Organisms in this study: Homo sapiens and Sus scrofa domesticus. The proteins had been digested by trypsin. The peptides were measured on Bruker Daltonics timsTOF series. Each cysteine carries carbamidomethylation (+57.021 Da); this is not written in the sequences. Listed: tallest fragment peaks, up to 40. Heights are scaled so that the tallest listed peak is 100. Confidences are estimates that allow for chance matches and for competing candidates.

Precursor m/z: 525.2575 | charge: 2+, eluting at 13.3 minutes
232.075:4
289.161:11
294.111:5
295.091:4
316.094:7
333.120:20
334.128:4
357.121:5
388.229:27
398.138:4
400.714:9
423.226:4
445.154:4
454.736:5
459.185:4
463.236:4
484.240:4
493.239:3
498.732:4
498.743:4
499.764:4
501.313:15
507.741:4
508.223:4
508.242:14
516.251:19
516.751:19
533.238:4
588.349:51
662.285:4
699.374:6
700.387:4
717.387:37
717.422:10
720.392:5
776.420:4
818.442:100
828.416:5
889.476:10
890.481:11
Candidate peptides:
  M(+15.99)GQELSVGGR	probable
  M(+15.99)GQESLVGGR	unlikely
These differ by one swap of neighbours.
Modified residues: oxidation on M1; Chemical formula: C41H72N14O16S; Calculated mass: 1048.4971 Da; Cleavages seen: 5 of 9; Measured neutral mass: 1048.500 Da; Residues the ladder does not order: M1-G2, L5-S6, G8-R10
Annotated peaks, assuming the first:
289.161 y_3
388.229 y_4
588.349 y_6
717.387 y_7
423.226 y_8^2+
333.120 b_3
662.285 b_6
699.374 y_7-H2O
828.416 y_8-NH3
316.094 b_3-NH3
516.251 parent-H2O^2+
516.751 parent-H2O^2+ 13C